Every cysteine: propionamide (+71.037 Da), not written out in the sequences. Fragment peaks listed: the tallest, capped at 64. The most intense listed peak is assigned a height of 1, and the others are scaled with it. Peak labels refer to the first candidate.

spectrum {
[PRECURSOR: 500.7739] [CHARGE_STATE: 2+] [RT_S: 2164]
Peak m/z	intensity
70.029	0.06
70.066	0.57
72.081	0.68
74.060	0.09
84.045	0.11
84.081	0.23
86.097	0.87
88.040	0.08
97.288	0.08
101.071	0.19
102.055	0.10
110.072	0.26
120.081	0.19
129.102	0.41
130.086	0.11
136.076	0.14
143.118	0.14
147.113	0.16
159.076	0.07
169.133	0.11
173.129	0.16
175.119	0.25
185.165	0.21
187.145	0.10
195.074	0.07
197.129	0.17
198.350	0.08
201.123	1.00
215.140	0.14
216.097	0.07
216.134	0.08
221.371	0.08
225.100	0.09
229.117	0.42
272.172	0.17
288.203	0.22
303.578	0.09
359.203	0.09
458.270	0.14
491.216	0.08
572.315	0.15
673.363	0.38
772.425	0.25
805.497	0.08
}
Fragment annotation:
* 70.066 = P immonium
* 72.081 = V immonium
* 74.060 = T immonium
* 86.097 = L/I immonium
* 88.040 = a1
* 175.119 = y1
* 201.123 = a2
* 216.097 = internal TN
* 229.117 = b2
* 272.172 = y2
* 359.203 = y3
* 458.270 = y4
* 572.315 = y5
* 673.363 = y6
* 772.425 = y7
Top candidate: DIVTNVSPR
Reliability: 99%
Formula: C42H73N13O15 | Calculated mass: 999.5349 Da | Cleavages seen: 7 of 8 | From protein: Dihydropyrimidine dehydrogenase [NADP(+)] (DPYD, Q28007) | Taxon: Bos taurus | Measured neutral mass: 999.533 Da

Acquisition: The sample was taken from Bos taurus. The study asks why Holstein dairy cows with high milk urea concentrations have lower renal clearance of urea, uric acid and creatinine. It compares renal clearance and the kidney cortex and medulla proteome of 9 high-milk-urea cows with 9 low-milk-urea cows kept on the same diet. Recorded for this sample: strain: German Holstein; material: kidney cortex and medulla; medium: total mixed ration, 15% crude protein. Enzymatic digestion was performed using trypsin. Instrument: Q Exactive HF.